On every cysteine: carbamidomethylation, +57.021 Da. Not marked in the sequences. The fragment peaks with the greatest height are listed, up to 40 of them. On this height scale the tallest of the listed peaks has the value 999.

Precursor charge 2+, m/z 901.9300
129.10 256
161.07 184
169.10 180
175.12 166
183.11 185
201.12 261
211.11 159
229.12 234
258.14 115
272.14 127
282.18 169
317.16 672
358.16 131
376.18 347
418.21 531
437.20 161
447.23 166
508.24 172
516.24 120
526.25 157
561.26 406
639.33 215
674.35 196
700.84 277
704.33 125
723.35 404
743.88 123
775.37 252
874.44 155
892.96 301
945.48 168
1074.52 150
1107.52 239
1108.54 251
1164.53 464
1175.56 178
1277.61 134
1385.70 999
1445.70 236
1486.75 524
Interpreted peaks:
y1 +R	175.12
b4	447.23
b5 +N	561.26
b6 +L	674.35
b8 +DR	945.48
b2-H2O	169.10
Potential peptides:
1. SVFP[Oxidation]NLDRHM[Oxidation]AAAEGR	long shot, 35%
Neutral mass: 1801.845 Da

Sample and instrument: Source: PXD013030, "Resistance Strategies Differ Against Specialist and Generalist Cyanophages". Conditions of this sample: organism: Synechococcus; treatment: cyanophage infection. Cleaved with trypsin. Mass spectrometer Q Exactive, fragmentation HCD.